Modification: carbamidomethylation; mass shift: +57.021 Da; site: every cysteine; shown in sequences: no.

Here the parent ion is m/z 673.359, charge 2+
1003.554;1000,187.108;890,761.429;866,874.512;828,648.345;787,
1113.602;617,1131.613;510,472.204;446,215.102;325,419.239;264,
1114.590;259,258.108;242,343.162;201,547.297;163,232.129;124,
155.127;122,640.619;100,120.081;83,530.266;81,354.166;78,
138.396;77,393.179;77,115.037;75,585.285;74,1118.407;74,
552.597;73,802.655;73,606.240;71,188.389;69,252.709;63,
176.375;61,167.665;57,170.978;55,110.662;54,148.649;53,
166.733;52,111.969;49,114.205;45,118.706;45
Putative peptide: DVQELLTQYTK(+8.01) - 99%
Calculated mass: 1344.7016 Da | Explained intensity: 84% | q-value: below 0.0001 | From protein: Signal recognition particle subunit SRP54 (SRP54, P61011) | Position in protein: 416-426 | Neutral mass: 1344.703 Da | Order taken from the database: D1-V2, Y9-T10
Identified fragments: 155.127 = y1, 187.108 = a2, 215.102 = b2, 258.108 = internal-QE, 343.162 = b3, 393.179 = internal-TQY, 419.239 = y3, 472.204 = b4, 530.266 = y4-NH3, 547.297 = y4, 585.285 = b5, 648.345 = y5, 761.429 = y6, 874.512 = y7, 1003.554 = y8, 1113.602 = y9-H2O, 1114.590 = y9-NH3, 1131.613 = y9

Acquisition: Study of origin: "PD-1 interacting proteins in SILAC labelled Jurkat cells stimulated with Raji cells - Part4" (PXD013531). The sample derives from Homo sapiens. Conditions of this sample: strain: Jurkat T cells with heavy-labelled Raji B cells; material: PD-1-OST affinity-purified complexes from cell lysate; extract: Strep-Tactin affinity purification. Protein cleavage by trypsin. Note that the instrument was Orbitrap Fusion Lumos. Fragment m/z values are singly charged equivalents where a charge could be assigned, and as recorded otherwise.